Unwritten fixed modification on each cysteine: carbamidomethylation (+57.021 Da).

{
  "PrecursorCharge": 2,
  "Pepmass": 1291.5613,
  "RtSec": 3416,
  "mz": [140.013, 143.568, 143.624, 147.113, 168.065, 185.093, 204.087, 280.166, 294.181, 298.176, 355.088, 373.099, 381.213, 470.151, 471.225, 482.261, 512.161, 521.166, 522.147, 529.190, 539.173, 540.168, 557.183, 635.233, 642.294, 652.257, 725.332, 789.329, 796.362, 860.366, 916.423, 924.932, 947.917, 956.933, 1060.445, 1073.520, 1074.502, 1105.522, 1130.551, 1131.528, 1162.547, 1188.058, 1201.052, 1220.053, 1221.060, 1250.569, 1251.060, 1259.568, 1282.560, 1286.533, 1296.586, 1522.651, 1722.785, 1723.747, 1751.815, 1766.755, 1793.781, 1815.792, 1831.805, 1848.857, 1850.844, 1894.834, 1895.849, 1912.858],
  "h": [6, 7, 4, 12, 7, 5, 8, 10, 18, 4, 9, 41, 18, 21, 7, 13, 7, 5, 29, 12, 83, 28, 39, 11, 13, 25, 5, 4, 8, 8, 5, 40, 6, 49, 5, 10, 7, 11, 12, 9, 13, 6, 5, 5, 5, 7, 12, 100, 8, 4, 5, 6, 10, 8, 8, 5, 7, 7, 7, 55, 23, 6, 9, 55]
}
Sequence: (+27.99)-DDNPSLPPFERPEAEAM(+15.99)CTSFK (fairly confident)
Modifications: formylation on the N-terminus and oxidation on M17
Theoretical neutral mass: 2581.1101 Da
Explained intensity: 77%
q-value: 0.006
Protein match: Albumin (Alb, P07724)
Protein positions: 131-152
Neutral mass: 2581.108 Da
Order not shown by the fragments: P8-R11, P12-E13, A14-E15
Fragment matches: [(147.113, "y1"), (185.093, "int. PS"), (280.166, "int. PSL-H2O"), (294.181, "y2"), (298.176, "int. PSL"), (355.088, "b3-H2O"), (373.099, "b3"), (381.213, "y3"), (470.151, "b4"), (471.225, "int. PPFE"), (482.261, "y4"), (529.190, "a5"), (539.173, "b5-H2O"), (557.183, "b5"), (642.294, "y5"), (652.257, "b6-H2O"), (725.332, "y6-CH4SO"), (789.329, "y6"), (796.362, "y7-CH4SO"), (860.366, "y7"), (924.932, "y16-CH4SO++"), (947.917, "y16-H2O++"), (956.933, "y16++"), (1060.445, "y9"), (1073.520, "y19-CH4SO++"), (1105.522, "y19++"), (1162.547, "y20++"), (1188.058, "y21-CH4SO++"), (1220.053, "y21++"), (1259.568, "p-CH4SO++"), (1282.560, "p-H2O++"), (1286.533, "y11"), (1296.586, "b11"), (1751.815, "y15-CH4SO"), (1793.781, "b16"), (1815.792, "y15"), (1848.857, "y16-CH4SO"), (1894.834, "y16-H2O"), (1895.849, "y16-NH3"), (1912.858, "y16")]

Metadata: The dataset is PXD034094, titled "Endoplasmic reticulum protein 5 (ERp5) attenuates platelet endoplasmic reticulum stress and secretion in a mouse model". The analysed material came from Mus musculus. Sample details: genotype: wild type; material: platelet releasate; treatment: thrombin 0.5 U/ml; time: 5 min; sex: male. Proteolytic enzyme: trypsin. Run on Q Exactive HF, fragmented with HCD.